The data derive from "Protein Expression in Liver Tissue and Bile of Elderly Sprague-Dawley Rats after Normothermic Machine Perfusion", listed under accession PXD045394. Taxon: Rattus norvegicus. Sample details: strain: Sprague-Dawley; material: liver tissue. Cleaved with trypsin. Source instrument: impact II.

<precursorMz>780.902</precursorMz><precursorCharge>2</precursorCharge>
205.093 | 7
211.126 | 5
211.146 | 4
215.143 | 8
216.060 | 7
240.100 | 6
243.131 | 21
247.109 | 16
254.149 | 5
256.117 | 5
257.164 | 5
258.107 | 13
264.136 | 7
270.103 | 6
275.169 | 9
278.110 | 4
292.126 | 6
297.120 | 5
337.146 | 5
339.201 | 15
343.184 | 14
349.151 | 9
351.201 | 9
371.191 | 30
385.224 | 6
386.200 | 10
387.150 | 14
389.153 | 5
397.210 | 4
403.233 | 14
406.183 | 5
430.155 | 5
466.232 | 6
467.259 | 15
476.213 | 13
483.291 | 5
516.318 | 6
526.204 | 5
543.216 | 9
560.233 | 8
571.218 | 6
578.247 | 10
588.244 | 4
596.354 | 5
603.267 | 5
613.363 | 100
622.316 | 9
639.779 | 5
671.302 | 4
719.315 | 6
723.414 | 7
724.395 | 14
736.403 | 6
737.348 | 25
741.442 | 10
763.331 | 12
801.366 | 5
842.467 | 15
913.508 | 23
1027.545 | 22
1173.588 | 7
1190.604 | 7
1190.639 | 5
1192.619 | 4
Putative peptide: IEQYNATQPLQQK
Assignment confidence: 99%
Not ruled out: nothing close
Elemental formula: C68H109N19O23
Calculated monoisotopic mass: 1559.7944 Da
Bonds covered: 9 of 12
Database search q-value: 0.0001
Precursor neutral mass: 1559.789 Da
Residues whose order the peaks leave open: I1-E2, T7-Q8, Q12-K13
Interpreted peaks:
  275.169 y2
  403.233 y3
  516.318 y4
  613.363 y5
  842.467 y7
  913.508 y8
  1027.545 y9
  1190.604 y10
  243.131 b2
  371.191 b3
  386.200 y3-17
  724.395 y6-17
  1173.588 y10-17
  215.143 a2
  258.107 int. EQ
  278.110 int. YN
  292.126 int. QY
  339.201 int. QPL
  349.151 int. YNA
  467.259 int. QPLQ